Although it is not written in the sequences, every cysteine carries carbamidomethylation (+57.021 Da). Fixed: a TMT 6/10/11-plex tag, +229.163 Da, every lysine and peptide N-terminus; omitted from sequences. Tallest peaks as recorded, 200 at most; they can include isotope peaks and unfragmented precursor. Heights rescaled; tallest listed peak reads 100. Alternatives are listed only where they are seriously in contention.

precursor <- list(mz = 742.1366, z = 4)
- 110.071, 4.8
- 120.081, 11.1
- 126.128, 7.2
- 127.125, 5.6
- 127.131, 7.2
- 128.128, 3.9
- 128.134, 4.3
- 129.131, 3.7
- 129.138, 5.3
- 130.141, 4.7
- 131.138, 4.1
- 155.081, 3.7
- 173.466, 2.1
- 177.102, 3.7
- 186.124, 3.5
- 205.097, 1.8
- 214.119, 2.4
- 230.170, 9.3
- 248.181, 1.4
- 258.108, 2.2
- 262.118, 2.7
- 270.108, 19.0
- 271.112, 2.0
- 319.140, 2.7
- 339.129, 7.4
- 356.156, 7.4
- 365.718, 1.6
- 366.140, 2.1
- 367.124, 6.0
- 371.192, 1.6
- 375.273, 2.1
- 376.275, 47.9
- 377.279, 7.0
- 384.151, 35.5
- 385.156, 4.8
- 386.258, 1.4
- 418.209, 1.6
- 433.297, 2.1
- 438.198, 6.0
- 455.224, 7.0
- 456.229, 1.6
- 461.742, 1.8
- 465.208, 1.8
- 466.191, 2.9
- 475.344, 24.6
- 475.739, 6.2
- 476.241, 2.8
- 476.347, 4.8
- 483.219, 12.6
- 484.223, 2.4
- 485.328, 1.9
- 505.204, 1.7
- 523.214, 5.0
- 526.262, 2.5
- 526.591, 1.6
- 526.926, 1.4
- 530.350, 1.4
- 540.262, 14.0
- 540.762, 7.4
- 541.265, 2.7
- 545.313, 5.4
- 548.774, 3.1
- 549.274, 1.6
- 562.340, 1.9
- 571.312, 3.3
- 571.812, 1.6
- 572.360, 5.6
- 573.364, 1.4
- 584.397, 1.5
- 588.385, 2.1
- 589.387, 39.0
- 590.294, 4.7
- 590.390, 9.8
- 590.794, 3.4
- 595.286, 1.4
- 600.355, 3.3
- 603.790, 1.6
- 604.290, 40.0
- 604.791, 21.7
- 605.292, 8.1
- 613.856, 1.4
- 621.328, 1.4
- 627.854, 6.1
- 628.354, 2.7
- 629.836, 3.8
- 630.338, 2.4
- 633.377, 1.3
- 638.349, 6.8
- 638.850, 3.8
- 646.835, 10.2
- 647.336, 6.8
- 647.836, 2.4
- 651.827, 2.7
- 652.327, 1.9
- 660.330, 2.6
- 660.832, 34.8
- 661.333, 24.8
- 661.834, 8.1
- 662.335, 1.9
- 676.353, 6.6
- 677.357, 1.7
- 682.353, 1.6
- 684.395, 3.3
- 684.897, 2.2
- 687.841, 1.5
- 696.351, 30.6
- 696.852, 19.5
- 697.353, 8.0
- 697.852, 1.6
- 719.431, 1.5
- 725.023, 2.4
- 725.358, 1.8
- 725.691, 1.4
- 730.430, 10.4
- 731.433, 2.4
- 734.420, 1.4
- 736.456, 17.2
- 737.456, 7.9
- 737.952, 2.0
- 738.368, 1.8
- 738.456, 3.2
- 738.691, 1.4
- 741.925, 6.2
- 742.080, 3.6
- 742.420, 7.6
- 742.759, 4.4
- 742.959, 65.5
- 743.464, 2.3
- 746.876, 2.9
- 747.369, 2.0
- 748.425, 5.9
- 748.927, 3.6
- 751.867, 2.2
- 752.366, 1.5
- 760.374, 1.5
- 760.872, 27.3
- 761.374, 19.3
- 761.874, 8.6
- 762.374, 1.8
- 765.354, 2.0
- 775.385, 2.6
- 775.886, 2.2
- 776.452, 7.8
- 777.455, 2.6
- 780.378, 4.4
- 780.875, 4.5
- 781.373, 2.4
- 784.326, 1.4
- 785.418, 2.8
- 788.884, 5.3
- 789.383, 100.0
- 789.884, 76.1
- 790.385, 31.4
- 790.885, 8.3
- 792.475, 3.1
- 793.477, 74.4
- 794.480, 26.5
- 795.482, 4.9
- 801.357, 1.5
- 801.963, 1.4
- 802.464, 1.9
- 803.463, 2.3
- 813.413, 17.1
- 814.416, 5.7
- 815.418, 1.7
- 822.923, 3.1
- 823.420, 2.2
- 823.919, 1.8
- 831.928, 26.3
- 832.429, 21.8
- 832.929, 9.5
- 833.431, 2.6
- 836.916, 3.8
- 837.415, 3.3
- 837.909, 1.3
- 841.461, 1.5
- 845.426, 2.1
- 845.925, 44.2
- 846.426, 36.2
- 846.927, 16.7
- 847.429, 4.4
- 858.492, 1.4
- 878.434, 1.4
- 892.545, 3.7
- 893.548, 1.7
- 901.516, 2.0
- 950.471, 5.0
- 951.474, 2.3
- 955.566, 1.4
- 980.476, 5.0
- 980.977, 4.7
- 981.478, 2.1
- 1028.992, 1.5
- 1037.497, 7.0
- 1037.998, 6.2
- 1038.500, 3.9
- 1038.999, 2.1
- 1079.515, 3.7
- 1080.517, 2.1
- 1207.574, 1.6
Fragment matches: 376.275 (y1), 475.344 (y2), 589.387 (y3), 736.456 (y4), 793.477 (y5), 892.545 (y6), 638.349 (y10++), 545.313 (b3), 676.353 (b4), 813.413 (b5), 950.471 (b6), 475.739 (b6++), 1079.515 (b7), 540.262 (b7++), 1207.574 (b8), 604.290 (b8++), 660.832 (b9++), 696.351 (b10++), 760.872 (b11++), 789.383 (b12++), 845.925 (b13++), 980.476 (b16++), 1037.497 (b17++), 725.023 (b18+++), 572.360 (y3-NH3), 719.431 (y4-NH3), 776.452 (y5-NH3), 629.836 (y10-NH3++), 595.286 (b8-H2O++), 651.827 (b9-H2O++), 687.841 (b10-NH3++), 751.867 (b11-H2O++), 780.378 (b12-H2O++), 836.916 (b13-H2O++), 1028.992 (b17-NH3++), 785.418 (a5), 155.081 (int PG), 177.102 (int GF-CO), 186.124 (int NV-CO), 205.097 (int GF), 214.119 (int NV), 258.108 (int EQ), 262.118 (int FN), 270.108 (int PGD), 319.140 (int GFN), 371.192 (int EQL), 384.151 (int PGDN), 418.209 (int NVGF), 483.219 (int PGDNV), 110.071 (H immonium), 120.081 (F immonium), 230.170 (intact tag), 126.128 (reporter ion), 127.125 (reporter ion), 127.131 (reporter ion), 128.128 (reporter ion), 128.134 (reporter ion), 129.131 (reporter ion), 129.138 (reporter ion), 130.141 (reporter ion), 131.138 (reporter ion), 271.112 (int PGD isotope), 377.279 (y1 isotope), 385.156 (int PGDN isotope), 476.241 (b6++ isotope), 476.347 (y2 isotope), 484.223 (int PGDNV isotope), 540.762 (b7++ isotope), 541.265 (b7++ 2nd isotope), 573.364 (y3-NH3 isotope), 590.390 (y3 isotope), 604.791 (b8++ isotope), 605.292 (b8++ 2nd isotope), 630.338 (y10-NH3++ isotope), 638.850 (y10++ isotope), 652.327 (b9-H2O++ isotope), 661.333 (b9++ isotope), 661.834 (b9++ 2nd isotope), 662.335 (b9++ 3rd isotope), 677.357 (b4 isotope), 696.852 (b10++ isotope), 697.353 (b10++ 2nd isotope), 697.852 (b10++ 3rd isotope), 725.358 (b18+++ isotope), 725.691 (b18+++ 2nd isotope), 737.456 (y4 isotope), 738.456 (y4 2nd isotope), 752.366 (b11-H2O++ isotope), 761.374 (b11++ isotope), 761.874 (b11++ 2nd isotope), 762.374 (b11++ 3rd isotope), 777.455 (y5-NH3 isotope), 780.875 (b12-H2O++ isotope), 781.373 (b12-H2O++ 2nd isotope), 789.884 (b12++ isotope), 790.385 (b12++ 2nd isotope), 790.885 (b12++ 3rd isotope), 794.480 (y5 isotope), 795.482 (y5 2nd isotope), 814.416 (b5 isotope), 815.418 (b5 2nd isotope), 837.415 (b13-H2O++ isotope), 837.909 (b13-H2O++ 2nd isotope), 846.426 (b13++ isotope), 846.927 (b13++ 2nd isotope), 847.429 (b13++ 3rd isotope), 893.548 (y6 isotope), 951.474 (b6 isotope), 980.977 (b16++ isotope), 981.478 (b16++ 2nd isotope), 1037.998 (b17++ isotope), 1038.500 (b17++ 2nd isotope), 1038.999 (b17++ 3rd isotope), 1080.517 (b7 isotope)
Candidate sequences:
1) SVEMHHEQLAEGLPGDNVGFNVK, 99%
Calculated monoisotopic mass: 2964.5169 Da | Error: +0.1 ppm | Intensity explained: 77% | Bond coverage: 18 of 22 | Protein: Elongation factor 1-alpha (CTHT_0012210, G0S136) | Position in protein: 290-312

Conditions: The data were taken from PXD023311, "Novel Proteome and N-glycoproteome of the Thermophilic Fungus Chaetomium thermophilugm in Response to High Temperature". Sampled organism(s): Thermochaetoides thermophila. Recorded for this sample: strain: CGMCC 3.17990; material: mycelium; medium: CCM medium; time: 3 days growth; temperature: 30, 50 and 55 °C mixed in one TMT set; fraction: 15. Proteolysis was carried out with trypsin. For these measurements the instrument was Q Exactive Plus and fragmentation was done by HCD.